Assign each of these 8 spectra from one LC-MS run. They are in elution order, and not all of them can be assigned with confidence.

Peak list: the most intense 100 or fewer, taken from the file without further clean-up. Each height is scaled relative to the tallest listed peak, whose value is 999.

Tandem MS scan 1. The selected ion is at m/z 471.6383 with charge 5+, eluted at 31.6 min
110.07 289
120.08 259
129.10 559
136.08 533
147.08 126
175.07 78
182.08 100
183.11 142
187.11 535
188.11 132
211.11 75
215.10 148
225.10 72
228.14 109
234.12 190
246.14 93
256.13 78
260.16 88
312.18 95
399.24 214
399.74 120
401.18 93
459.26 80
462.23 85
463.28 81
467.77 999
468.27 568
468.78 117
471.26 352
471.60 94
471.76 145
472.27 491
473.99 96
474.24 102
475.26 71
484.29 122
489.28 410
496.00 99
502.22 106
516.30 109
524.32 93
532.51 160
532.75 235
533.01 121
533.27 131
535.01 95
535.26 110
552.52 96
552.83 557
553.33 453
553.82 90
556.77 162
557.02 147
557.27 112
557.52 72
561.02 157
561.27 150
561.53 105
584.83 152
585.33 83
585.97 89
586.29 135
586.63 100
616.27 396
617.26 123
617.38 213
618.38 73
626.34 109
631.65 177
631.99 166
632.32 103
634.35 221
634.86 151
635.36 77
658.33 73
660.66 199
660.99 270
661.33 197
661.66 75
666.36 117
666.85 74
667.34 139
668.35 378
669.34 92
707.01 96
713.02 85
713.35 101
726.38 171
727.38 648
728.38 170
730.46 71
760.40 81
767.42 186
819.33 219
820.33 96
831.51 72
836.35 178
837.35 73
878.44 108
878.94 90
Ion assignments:
Imm-H: 110.07
Imm-F: 120.08
Imm-Y: 136.08
b2-NH3: 211.11
b2: 228.14
b4: 462.23
y4: 489.28
y9++: 516.30
y13+++: 533.27
y10++: 584.83
y10++ isotope: 585.33
y15+++: 585.97
y5: 617.38
y5 isotope: 618.38
y16+++: 631.65
y16+++ isotope: 631.99
y16+++ 2nd isotope: 632.32
b17+++: 660.66
b17+++ isotope: 660.99
b17+++ 2nd isotope: 661.33
b17+++ 3rd isotope: 661.66
y11++: 666.36
y6: 730.46
y7: 831.51
y15++: 878.44
y15++ isotope: 878.94
Peptide: LNFSHGTHEYHAETIKNVRT (99%)
Chemical formula: C103H156N32O32
Error: -0.5 ppm
Matched intensity: 24%
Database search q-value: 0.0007
Likely also present: RDETNYGIPQRALRGH, 4+, precursor 471.50. Ions: b3 401.18, y5 553.33, b5 616.27, b7 836.35

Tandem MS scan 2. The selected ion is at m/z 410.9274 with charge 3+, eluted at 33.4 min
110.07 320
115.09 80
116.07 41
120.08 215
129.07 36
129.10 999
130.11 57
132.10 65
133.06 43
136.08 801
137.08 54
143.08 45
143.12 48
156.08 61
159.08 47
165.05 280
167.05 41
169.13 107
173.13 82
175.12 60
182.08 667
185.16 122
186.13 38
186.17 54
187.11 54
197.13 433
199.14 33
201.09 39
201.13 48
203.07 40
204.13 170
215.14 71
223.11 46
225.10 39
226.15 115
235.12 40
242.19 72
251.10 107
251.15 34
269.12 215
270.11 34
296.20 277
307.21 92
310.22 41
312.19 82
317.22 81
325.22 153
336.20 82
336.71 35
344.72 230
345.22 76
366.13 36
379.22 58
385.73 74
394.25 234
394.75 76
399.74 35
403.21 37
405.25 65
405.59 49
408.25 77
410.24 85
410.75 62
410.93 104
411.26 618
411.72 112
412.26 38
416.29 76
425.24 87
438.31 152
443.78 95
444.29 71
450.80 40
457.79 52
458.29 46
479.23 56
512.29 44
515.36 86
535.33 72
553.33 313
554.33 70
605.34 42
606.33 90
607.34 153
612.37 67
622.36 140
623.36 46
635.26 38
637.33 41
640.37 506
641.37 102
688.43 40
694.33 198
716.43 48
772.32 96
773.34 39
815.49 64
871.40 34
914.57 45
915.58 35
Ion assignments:
Imm-F: 120.08
y2-H2O: 186.13
y2-NH3: 187.11
y2: 204.13
y3: 317.22
b7-NH3++: 399.74
prec-NH3+++: 405.25
prec-NH3+++ isotope: 405.59
b7++: 408.25
prec+++: 410.93
y4: 416.29
b8++: 457.79
b8++ isotope: 458.29
y5: 515.36
a6: 688.43
b6: 716.43
b7: 815.49
b8: 914.57
b8 isotope: 915.58
Peptide: LRKNGFVVLKG (90%)
Chemical formula: C57H99N17O13
Error: -0.4 ppm
Matched intensity: 12%
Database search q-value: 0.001

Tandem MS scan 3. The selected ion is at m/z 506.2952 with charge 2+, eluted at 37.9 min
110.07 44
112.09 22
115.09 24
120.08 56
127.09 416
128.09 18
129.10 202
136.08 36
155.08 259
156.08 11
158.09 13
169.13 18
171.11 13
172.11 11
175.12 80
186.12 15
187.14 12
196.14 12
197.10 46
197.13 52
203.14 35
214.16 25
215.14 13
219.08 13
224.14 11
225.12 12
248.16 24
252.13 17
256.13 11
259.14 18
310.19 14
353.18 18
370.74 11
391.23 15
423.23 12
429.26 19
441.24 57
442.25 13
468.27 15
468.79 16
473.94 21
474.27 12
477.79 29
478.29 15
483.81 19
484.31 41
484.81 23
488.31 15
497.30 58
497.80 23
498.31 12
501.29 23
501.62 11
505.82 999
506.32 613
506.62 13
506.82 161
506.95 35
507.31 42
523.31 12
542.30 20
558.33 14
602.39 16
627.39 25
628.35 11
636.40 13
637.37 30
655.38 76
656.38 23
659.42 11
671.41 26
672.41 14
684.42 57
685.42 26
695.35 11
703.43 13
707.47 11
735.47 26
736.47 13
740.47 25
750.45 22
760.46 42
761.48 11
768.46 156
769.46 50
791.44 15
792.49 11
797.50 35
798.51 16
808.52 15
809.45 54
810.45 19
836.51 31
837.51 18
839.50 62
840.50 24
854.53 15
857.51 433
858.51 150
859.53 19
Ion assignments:
a2: 127.09
a2 isotope: 128.09
b2: 155.08
internal GK: 186.12
internal TL-CO: 187.14
internal TL-H2O: 197.13
y2: 203.14
internal TL: 215.14
a3: 224.14
b3: 252.13
internal PGT: 256.13
internal PPGT: 353.18
y9++: 429.26
internal PGTGK: 441.24
internal PGTGK isotope: 442.25
y10++: 477.79
internal PGTGKT: 542.30
y6: 602.39
y7: 703.43
y8: 760.46
b9-H2O: 791.44
b9: 809.45
b9 isotope: 810.45
y9-H2O: 839.50
y9-H2O isotope: 840.50
y9: 857.51
y9 isotope: 858.51
Peptide: GPPGTGKTLLA (50%); else GPPGTGKTLIA (50%)
Leucine and isoleucine cannot be told apart here.

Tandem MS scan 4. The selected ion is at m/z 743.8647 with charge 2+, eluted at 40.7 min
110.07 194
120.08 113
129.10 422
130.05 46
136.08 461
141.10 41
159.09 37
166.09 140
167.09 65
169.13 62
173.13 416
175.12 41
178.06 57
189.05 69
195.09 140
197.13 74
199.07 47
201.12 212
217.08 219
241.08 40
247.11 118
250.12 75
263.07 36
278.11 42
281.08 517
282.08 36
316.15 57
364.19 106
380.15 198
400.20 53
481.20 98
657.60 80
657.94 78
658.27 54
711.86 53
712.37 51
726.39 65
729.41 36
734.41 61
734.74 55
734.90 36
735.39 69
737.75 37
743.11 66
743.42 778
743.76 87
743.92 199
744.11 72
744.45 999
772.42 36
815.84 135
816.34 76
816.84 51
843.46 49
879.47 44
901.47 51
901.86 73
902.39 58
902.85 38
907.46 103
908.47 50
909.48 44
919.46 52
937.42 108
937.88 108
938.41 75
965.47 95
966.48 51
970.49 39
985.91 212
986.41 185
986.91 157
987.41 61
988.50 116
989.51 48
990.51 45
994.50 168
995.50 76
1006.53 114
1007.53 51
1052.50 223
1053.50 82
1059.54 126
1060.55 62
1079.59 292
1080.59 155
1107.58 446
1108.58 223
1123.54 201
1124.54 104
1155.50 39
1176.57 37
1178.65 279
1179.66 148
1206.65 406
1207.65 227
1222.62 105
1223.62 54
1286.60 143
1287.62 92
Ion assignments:
Imm-Y: 136.08
a2: 173.13
b2: 201.12
y2-CH4SO: 217.08
y2-H2O: 263.07
y2: 281.08
y2 isotope: 282.08
y3-CH4SO: 316.15
b3: 364.19
y3: 380.15
prec-CH4SO++: 711.86
y9-CH4SO: 901.47
b9-H2O: 919.46
y9: 965.47
y9 isotope: 966.48
y10-CH4SO: 988.50
y10-CH4SO isotope: 989.51
y10-CH4SO 2nd isotope: 990.51
b10: 994.50
b10 isotope: 995.50
y10: 1052.50
y10 isotope: 1053.50
y11-CH4SO: 1059.54
y11-CH4SO isotope: 1060.55
a11: 1079.59
a11 isotope: 1080.59
b11: 1107.58
b11 isotope: 1108.58
y11: 1123.54
y11 isotope: 1124.54
a12: 1178.65
a12 isotope: 1179.66
b12: 1206.65
b12 isotope: 1207.65
y12-CH4SO: 1222.62
y12-CH4SO isotope: 1223.62
y12: 1286.60
y12 isotope: 1287.62
Peptide: SLYASGRTTGIVM[Oxidation]D (99%)
Chemical formula: C62H103N17O23S
Error: +1.0 ppm
Matched intensity: 49%
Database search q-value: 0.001

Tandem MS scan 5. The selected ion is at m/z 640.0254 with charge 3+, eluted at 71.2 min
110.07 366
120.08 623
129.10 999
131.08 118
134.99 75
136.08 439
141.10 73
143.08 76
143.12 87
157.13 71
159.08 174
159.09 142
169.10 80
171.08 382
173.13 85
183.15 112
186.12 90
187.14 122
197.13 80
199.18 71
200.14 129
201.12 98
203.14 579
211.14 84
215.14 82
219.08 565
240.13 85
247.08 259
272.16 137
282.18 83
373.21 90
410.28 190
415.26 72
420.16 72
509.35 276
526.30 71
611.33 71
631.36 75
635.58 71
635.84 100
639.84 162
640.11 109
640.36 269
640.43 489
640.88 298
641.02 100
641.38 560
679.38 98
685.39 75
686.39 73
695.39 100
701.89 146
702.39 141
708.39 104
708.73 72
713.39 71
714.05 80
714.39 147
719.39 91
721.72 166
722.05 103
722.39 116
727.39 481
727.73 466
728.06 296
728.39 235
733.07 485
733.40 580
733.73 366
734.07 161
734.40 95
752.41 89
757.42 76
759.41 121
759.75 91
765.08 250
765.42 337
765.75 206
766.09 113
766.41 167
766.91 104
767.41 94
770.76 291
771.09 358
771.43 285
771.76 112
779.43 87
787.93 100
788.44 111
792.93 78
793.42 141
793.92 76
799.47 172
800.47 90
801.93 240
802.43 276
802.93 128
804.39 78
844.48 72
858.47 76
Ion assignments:
Imm-F: 120.08
a2: 131.08
b2: 159.08
y2: 203.14
b3: 272.16
b4: 373.21
b13++: 701.89
b13++ isotope: 702.39
b15-H2O++: 792.93
b15-NH3++: 793.42
b15-NH3++ isotope: 793.92
b8: 799.47
b8 isotope: 800.47
b15++: 801.93
b15++ isotope: 802.43
b15++ 2nd isotope: 802.93
b16++: 858.47
Peptide: SALTQKGLKNVFDEAILA (99%)
Chemical formula: C86H144N22O27
Error: -1.4 ppm
Matched intensity: 18%
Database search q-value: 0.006

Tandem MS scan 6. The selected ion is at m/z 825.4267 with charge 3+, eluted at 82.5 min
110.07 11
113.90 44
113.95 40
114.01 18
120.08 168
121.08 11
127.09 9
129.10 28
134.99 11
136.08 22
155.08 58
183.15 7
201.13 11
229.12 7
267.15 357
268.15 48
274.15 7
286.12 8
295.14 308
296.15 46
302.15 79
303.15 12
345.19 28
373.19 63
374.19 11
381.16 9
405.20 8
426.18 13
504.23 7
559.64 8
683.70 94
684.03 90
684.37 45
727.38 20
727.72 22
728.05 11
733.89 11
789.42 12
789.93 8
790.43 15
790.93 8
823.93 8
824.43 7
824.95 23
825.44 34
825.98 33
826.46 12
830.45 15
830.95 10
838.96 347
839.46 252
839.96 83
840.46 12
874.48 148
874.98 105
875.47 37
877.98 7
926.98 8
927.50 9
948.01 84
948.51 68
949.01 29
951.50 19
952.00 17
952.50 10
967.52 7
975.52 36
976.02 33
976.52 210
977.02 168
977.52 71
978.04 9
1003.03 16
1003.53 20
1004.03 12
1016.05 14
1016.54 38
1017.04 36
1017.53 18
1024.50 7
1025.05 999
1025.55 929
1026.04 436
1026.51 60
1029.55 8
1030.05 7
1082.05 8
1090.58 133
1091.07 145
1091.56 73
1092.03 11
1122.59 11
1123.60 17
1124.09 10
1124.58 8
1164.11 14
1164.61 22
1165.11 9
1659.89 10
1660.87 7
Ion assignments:
Imm-F: 120.08
Imm-F isotope: 121.08
internal PG-CO: 127.09
Imm-Y: 136.08
internal PG: 155.08
y2-H2O: 201.13
a2: 267.15
a2 isotope: 268.15
internal MPG: 286.12
b2: 295.14
b2 isotope: 296.15
internal PGF: 302.15
internal PGF isotope: 303.15
internal PGFA: 373.19
internal PGFA isotope: 374.19
b3: 426.18
y19+++: 683.70
y19+++ isotope: 684.03
y19+++ 2nd isotope: 684.37
y20+++: 727.38
y20+++ isotope: 727.72
y20+++ 2nd isotope: 728.05
y13++: 733.89
y14++: 790.43
y14++ isotope: 790.93
y15-NH3++: 830.45
y15-NH3++ isotope: 830.95
y15++: 838.96
y15++ isotope: 839.46
y15++ 2nd isotope: 839.96
y15++ 3rd isotope: 840.46
y16++: 874.48
y16++ isotope: 874.98
y16++ 2nd isotope: 875.47
y17++: 948.01
y17++ isotope: 948.51
y17++ 2nd isotope: 949.01
y18-H2O++: 967.52
y18++: 976.52
y18++ isotope: 977.02
y18++ 2nd isotope: 977.52
y19-H2O++: 1016.05
y19-NH3++: 1016.54
y19-NH3++ isotope: 1017.04
y19-NH3++ 2nd isotope: 1017.53
y19++: 1025.05
y19++ isotope: 1025.55
y19++ 2nd isotope: 1026.04
y20-NH3++: 1082.05
y20++: 1090.58
y10: 1122.59
y21++: 1164.11
y21++ isotope: 1164.61
y21++ 2nd isotope: 1165.11
y15-NH3: 1659.89
Peptide: FFMPGFAPLTSRGSQQYRALTV (90%)
Chemical formula: C114H172N30O30S
Error: +0.3 ppm
Matched intensity: 86%
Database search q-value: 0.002

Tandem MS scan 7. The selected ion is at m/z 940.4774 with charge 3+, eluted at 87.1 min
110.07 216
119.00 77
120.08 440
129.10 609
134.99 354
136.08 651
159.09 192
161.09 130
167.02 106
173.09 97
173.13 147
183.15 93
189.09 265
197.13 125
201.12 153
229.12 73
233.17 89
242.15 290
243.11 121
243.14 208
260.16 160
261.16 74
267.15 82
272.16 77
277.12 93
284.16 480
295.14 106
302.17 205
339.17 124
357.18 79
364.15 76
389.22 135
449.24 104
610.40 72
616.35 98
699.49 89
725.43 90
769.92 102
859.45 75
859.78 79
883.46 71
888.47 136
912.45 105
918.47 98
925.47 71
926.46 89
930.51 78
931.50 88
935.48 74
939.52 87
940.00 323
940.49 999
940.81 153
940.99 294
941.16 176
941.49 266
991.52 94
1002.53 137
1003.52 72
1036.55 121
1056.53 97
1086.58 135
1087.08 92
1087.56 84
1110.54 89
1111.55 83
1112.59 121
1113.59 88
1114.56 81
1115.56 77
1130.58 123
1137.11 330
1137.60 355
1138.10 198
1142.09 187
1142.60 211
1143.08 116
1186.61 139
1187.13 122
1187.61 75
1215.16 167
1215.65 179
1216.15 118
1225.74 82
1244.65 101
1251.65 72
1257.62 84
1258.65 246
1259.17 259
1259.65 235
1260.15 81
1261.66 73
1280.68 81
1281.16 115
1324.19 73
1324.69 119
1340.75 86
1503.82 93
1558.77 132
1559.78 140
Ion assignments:
Imm-F: 120.08
Imm-Y: 136.08
a2: 161.09
b2: 189.09
y2-H2O: 242.15
y2-NH3: 243.14
y2: 260.16
internal TGL: 272.16
b3-H2O: 284.16
b3: 302.17
y3-NH3: 357.18
internal FES: 364.15
internal PYK: 389.22
b4: 449.24
internal PYKLN: 616.35
b15-H2O++: 883.46
y8-NH3: 918.47
y16-NH3++: 930.51
y8: 935.48
y19++: 1112.59
b20++: 1142.09
b20++ isotope: 1142.60
y11-NH3: 1244.65
b13: 1558.77
b13 isotope: 1559.78
Peptide: TSIFFESMPYKLNPKTGLIDYNQL (90%)
Chemical formula: C131H199N29O38S
Error: -5.2 ppm
Matched intensity: 29%
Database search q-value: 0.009

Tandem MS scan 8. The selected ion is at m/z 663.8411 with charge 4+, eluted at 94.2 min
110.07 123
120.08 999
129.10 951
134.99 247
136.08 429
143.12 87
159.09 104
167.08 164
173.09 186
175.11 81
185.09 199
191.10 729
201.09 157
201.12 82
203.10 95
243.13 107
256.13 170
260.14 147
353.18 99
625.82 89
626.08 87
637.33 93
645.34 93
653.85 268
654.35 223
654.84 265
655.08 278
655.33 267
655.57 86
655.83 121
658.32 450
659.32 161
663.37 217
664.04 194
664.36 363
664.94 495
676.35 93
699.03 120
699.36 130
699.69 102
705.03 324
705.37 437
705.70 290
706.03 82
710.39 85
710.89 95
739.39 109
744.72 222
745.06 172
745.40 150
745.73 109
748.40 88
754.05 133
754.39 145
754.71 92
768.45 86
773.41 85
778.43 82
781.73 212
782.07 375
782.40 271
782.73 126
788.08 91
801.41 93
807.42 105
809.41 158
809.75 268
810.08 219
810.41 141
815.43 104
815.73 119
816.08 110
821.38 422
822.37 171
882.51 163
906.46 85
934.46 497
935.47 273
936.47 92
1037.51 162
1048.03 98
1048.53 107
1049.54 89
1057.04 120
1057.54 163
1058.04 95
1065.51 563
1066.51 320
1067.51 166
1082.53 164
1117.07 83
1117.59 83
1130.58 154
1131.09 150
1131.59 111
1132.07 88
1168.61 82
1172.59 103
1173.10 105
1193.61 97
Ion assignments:
Imm-F: 120.08
Imm-Y: 136.08
y2-H2O: 173.09
y2: 191.10
b11-NH3++: 645.34
b11++: 653.85
b11++ isotope: 654.35
b6: 658.32
b6 isotope: 659.32
b18+++: 705.03
b18+++ isotope: 705.37
b18+++ 2nd isotope: 705.70
b18+++ 3rd isotope: 706.03
b12++: 710.39
b12++ isotope: 710.89
b19+++: 754.05
b19+++ isotope: 754.39
b7: 821.38
b8: 934.46
b8 isotope: 935.47
b8 2nd isotope: 936.47
a9: 1037.51
b18-H2O++: 1048.03
b18-H2O++ isotope: 1048.53
b18++: 1057.04
b18++ isotope: 1057.54
b18++ 2nd isotope: 1058.04
b9: 1065.51
b9 isotope: 1066.51
b9 2nd isotope: 1067.51
b19++: 1130.58
b19++ isotope: 1131.09
b19++ 2nd isotope: 1131.59
Peptide: GRDLTDYLMKILTERGYSFTTTA (99%)
Chemical formula: C117H186N30O38S
Error: +3.3 ppm
Matched intensity: 45%
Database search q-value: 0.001

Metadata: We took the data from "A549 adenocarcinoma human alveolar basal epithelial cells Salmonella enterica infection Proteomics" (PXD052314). Species listed for the study: Escherichia coli and Homo sapiens. A549 cells infected with Salmonella enterica; MAPP proteasome-peptide isolation, proteasome pull-down and whole-cell extract; trypsin digestion for shotgun; label-free LC-MS/MS on Orbitrap Exploris 480. Recorded for this sample: strain: A549; material: cells. Peptides analyzed as is, no protease digest. The instrument in this experiment was Orbitrap Exploris 480; ions were fragmented by HCD.